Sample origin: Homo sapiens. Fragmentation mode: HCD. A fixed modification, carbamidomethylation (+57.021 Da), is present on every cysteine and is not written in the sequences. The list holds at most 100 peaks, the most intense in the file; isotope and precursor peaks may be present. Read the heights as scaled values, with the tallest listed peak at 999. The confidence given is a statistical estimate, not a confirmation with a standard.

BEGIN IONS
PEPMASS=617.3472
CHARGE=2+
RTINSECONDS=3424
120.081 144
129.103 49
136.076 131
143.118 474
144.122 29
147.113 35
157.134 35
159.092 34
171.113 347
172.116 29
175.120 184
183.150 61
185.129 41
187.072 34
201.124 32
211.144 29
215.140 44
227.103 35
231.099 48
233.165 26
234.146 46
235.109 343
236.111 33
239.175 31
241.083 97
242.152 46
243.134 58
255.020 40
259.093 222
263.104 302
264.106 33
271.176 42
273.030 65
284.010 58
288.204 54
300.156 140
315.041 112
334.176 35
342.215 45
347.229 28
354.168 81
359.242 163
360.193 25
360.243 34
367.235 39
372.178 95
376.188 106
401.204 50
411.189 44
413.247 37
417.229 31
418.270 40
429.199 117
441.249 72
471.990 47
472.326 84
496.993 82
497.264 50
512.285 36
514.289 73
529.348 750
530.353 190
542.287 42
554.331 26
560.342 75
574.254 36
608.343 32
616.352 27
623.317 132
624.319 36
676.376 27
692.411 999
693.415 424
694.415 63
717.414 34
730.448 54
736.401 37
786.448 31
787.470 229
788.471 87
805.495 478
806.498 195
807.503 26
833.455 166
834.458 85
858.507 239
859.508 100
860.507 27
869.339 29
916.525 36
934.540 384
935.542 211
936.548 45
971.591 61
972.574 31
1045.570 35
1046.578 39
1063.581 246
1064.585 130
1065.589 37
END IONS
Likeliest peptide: GLEELYGLALR
Est. probability: 0.99
Chemical formula: C56H92N14O17 | Theoretical neutral mass: 1232.6765 Da | Precursor mass error: +2.7 ppm | Species: Homo sapiens | Order not shown by the fragments: G1-L2
Fragment ions: 175.120: y1+, 288.204: y2+, 359.242: y3+, 472.326: y4+, 529.348: y5+, 692.411: y6+, 805.495: y7+, 934.540: y8+, 1063.581: y9+, 171.113: b2+, 300.156: b3+, 429.199: b4+, 542.287: b5+, 271.176: y2-NH3+, 342.215: y3-NH3+, 916.525: y8-H2O+, 1045.570: y9-H2O+, 411.189: b4-H2O+, 143.118: a2+, 401.204: a4+, 514.289: a5+, 608.343: parent-H2O++, 157.134: int LA-CO, 185.129: int LA, 215.140: int LE-CO, 231.099: int EE-CO, 241.083: int EE-H2O, 242.152: int GLA, 243.134: int LE, 259.093: int EE, 334.176: int LYG, 354.168: int LEE-H2O, 372.178: int LEE, 136.076: immonium Y, 144.122: a2+ iso1, 172.116: b2+ iso1, 360.243: y3+ iso1, 530.353: y5+ iso1, 693.415: y6+ iso1, 694.415: y6+ iso2, 806.498: y7+ iso1, 807.503: y7+ iso2, 935.542: y8+ iso1, 936.548: y8+ iso2, 1046.578: y9-H2O+ iso1, 1064.585: y9+ iso1, 1065.589: y9+ iso2